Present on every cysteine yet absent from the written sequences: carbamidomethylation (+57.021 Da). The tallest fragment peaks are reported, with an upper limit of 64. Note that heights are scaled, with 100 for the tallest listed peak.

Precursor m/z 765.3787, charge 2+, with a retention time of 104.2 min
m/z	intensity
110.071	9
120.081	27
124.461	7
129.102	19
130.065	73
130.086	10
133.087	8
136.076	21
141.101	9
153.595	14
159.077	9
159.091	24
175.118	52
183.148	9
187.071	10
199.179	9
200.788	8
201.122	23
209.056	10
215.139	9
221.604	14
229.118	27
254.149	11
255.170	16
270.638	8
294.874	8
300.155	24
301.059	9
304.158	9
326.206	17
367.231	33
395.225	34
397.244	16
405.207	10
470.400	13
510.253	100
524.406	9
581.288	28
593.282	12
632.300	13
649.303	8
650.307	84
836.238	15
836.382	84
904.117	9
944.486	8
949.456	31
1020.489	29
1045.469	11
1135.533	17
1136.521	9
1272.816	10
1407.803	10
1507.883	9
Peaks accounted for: 159.077: int(DA-CO), 159.091: immonium W, 175.118: y1+, 187.071: int(DA), 201.122: int(LD-CO), 229.118: int(LD), 254.149: a3+, 300.155: int(LDA), 304.158: y2+, 367.231: a4+, 395.225: b4+, 405.207: y3+, 510.253: b5+, 581.288: b6+, 593.282: y5+, 632.300: y6-H2O+, 650.307: y6+, 836.382: y7+, 949.456: y8+, 1020.489: y9+, 1135.533: y10+
Sequence: (-17.03)-QGLLDALWGSTTER
Confidence in the match: 99%
Other possibilities: n/a
Chemical formula: C67H104N18O23 | Calculated monoisotopic mass: 1528.7522 Da | Explained intensity: 60% | Backbone bonds with an ion: 9 of 13 | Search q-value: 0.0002 | Species: Nitrospira moscoviensis | Residues the ladder does not order: Q1-L4, S10-T11

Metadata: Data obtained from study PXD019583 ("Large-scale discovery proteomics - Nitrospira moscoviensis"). Derived from Nitrospira moscoviensis. Experimental condition: run type: fraction series; strain: M-1; genome: NZ_CP011801.1; material: cells; medium: NOB mineral salts medium with nitrite; setting: membrane bioreactor, steady state; extract: soluble protein fraction, high pH reversed-phase fractionated; fraction: high pH fraction 7. Cleavage enzyme: trypsin. The mass spectrometer used for acquisition was Q Exactive.